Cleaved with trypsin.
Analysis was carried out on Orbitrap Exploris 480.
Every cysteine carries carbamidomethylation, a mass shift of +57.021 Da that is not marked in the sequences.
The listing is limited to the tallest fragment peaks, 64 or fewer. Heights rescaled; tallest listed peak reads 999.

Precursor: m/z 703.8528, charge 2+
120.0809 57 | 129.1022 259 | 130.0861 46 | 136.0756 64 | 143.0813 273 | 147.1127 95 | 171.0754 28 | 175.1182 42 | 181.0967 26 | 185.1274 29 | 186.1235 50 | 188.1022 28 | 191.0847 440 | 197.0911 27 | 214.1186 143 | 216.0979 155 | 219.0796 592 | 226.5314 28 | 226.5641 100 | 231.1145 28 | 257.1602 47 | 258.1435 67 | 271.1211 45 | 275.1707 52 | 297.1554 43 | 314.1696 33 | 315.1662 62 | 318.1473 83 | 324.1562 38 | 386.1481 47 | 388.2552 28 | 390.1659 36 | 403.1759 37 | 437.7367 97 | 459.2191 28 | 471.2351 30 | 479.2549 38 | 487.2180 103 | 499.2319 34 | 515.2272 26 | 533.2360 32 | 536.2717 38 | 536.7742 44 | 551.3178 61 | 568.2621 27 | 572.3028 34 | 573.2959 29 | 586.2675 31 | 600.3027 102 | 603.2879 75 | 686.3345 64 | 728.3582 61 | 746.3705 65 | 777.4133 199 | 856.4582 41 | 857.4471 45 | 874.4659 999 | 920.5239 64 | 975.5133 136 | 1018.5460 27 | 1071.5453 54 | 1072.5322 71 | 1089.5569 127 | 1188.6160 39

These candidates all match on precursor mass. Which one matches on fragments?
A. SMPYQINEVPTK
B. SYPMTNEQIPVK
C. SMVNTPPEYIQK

Answer: C

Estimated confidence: high, 99%
Labelled peaks: y1 (147.1127); y2 (275.1707); y3 (388.2552); y4 (551.3178); y6 (777.4133); y7 (874.4659); y7²⁺ (437.7367); y8 (975.5133); y9 (1089.5569); y10 (1188.6160); b2 (219.0796); b3 (318.1473); b5 (533.2360); y1-H2O (129.1022); y1-NH3 (130.0861); y2-H2O (257.1602); y2-NH3 (258.1435); y7-H2O (856.4582); y7-NH3 (857.4471); y8-H2O²⁺ (479.2549); y9-H2O (1071.5453); y9-NH3 (1072.5322); y9-H2O²⁺ (536.2717); y9-NH3²⁺ (536.7742); b5-H2O (515.2272); a2 (191.0847); int(VN-CO) (186.1235); int(NT-CO) (188.1022); int(VN) (214.1186); int(NT) (216.0979); int(MV) (231.1145); int(VNT-H2O) (297.1554); int(VNT) (315.1662); int(PPE) (324.1562); int(PEY) (390.1659); int(PPEY) (487.2180); int(PPEYI) (600.3027); int(PPEYIQ) (728.3582); imm Y (136.0756)